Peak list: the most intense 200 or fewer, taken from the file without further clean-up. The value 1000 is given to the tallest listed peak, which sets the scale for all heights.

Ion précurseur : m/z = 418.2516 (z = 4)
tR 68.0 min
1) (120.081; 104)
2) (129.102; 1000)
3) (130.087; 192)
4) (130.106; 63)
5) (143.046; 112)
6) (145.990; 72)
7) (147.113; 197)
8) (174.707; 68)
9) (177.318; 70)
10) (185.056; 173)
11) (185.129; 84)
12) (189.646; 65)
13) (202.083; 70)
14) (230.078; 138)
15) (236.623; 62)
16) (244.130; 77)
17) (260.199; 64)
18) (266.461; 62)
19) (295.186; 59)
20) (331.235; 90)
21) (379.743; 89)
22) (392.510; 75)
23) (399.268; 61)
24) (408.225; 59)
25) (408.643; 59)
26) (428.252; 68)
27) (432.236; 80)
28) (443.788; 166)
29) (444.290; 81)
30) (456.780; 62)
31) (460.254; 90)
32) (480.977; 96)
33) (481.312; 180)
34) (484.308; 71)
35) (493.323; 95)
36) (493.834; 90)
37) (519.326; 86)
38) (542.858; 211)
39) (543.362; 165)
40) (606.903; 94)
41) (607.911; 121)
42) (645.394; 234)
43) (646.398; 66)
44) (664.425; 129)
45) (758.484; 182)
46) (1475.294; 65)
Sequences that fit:
  DNLDKVVKLGEKAIK, probability 0.99
Modifications: none | Chemical formula: C74H132N20O23 | Theoretical neutral mass: 1668.9774 Da | Precursor error: -0.1 ppm | Backbone bonds with an ion: 11 of 14 | Order not fixed by the main ion series: D1-N2, G10-K12
Matched peaks: y1-H2O at 129.10 | y1-NH3 at 130.09 | y1-H2O isotope at 130.11 | y1 at 147.11 | a2 at 202.08 | b2 at 230.08 | y2 at 260.20 | y3 at 331.24 | y7++ at 379.74 | internal KLGE at 428.25 | y8++ at 443.79 | y8++ isotope at 444.29 | y13+++ at 480.98 | y9++ at 493.32 | y10++ at 542.86 | y10++ isotope at 543.36 | y11++ at 606.90 | y6 at 645.39 | y6 isotope at 646.40 | y12++ at 664.43 | y7 at 758.48

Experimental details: The analysed material came from Trichoplusia ni. Sample details: strain: High Five cells; material: purified recombinant human UBR4/KCMF1/CALM1 complex with copurified insect proteins; extract: HisTrap affinity and size-exclusion purification. Peptides were produced with Asp-N as the protease. Acquisition details: instrument Orbitrap Exploris 480, fragmentation HCD.